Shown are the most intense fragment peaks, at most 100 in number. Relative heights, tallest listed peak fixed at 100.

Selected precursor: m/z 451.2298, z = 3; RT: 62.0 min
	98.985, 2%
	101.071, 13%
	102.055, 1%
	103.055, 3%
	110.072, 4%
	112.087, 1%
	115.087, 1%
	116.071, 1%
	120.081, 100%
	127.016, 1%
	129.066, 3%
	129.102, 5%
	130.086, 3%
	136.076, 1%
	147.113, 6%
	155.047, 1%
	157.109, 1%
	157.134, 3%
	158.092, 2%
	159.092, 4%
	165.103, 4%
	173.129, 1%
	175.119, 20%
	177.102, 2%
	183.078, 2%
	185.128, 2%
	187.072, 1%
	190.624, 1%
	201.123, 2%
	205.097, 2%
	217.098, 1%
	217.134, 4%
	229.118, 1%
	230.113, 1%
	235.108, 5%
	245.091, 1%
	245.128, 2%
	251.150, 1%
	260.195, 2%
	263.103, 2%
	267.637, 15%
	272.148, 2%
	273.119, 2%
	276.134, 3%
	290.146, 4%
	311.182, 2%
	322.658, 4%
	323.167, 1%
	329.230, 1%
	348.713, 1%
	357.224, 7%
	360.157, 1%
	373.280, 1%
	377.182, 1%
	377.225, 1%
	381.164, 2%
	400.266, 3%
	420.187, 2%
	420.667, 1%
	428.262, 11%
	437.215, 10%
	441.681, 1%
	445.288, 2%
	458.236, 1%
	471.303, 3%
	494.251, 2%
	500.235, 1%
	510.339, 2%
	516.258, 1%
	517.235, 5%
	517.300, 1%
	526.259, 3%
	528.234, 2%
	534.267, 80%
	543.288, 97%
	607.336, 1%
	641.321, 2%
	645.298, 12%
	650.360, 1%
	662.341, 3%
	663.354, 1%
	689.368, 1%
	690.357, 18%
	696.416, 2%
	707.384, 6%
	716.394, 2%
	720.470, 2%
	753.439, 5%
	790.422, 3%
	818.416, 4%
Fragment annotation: 101.071 imm. Q, 112.087 imm. R-NH3, 120.081 imm. F, 157.109 y1-H2O, 157.134 int LA-CO, 158.092 y1-NH3, 173.129 int SL-CO, 175.119 y1, 185.128 int LA, 187.072 int AD, 201.123 int SL, 217.134 int PF-CO, 235.108 int DF-CO, 245.128 int PF, 263.103 int DF, 267.637 y4²⁺, 272.148 b5²⁺, 273.119 y2-NH3, 276.134 int FQ, 290.146 y2, 322.658 y5-H2O²⁺, 329.230 a3, 357.224 b3, 360.157 int PFD, 400.266 a4, 420.187 y3-NH3, 428.262 b4, 437.215 y3, 458.236 b8²⁺, 516.258 y4-H2O, 517.235 y4-NH3, 526.259 b5-NH3, 534.267 y4, 543.288 b5, 645.298 y5-NH3, 690.357 b6, 790.422 a7, 818.416 b7
Proposed sequence: RSLADFQPFDR
Assignment confidence: almost certain
Mods: none | Calculated monoisotopic mass: 1350.6680 Da | Backbone bonds with an ion: 8 of 10 | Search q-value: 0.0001 | Order not fixed by the main ion series: R1-L3

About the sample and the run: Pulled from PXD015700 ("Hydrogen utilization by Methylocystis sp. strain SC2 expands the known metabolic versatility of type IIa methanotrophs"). The analysed material came from Methylocystis hydrogenophila. The sample: strain: SC2; material: cells. The proteins underwent trypsin digestion. Spectrometer: Q Exactive.